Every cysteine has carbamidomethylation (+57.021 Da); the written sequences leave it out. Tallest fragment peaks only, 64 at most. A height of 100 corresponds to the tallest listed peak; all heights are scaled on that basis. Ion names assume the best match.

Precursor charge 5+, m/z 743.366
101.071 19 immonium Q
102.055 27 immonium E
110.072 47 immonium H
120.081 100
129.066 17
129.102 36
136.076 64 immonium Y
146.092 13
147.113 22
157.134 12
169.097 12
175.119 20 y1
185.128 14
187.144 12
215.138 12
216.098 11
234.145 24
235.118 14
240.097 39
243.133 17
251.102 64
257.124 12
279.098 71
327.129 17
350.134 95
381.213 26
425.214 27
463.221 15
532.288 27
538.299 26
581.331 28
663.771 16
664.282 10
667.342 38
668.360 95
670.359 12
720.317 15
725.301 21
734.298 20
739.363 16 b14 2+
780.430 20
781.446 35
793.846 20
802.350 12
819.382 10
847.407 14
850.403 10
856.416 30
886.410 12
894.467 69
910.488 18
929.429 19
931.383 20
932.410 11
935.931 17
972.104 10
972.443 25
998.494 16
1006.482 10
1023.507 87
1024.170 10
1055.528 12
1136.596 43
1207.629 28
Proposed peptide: TSSPDAYTVAPIHHHVELLDQCVQLINSEWPR [low]
Probable second peptide in the scan: DYALENLELSYR, charge 2, m/z 743.36; its peaks: 279.098 -> b2, 350.134 -> b3, 425.214 -> y3, 463.221 -> b4, 538.299 -> y4, 667.342 -> y5, 780.430 -> y6, 819.382 -> b7, 894.467 -> y7, 1023.507 -> y8, 1136.596 -> y9, 1207.629 -> y10

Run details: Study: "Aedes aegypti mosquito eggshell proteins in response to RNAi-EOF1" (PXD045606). The sample was taken from Aedes aegypti aegypti. Aedes aegypti females were injected with dsRNA against eggshell organizing factor 1 (EOF1) or a firefly luciferase control, then blood fed. Eggshells from mature follicles were isolated and their proteins compared by proteomics to find proteins changed by EOF1 knockdown. Conditions of this sample: material: eggshell from mature ovarian follicles; extract: 6 M guanidine hydrochloride extraction, gel band; time: 4 days after blood meal. Protease for the digest: trypsin. The spectra were recorded on Q Exactive Plus.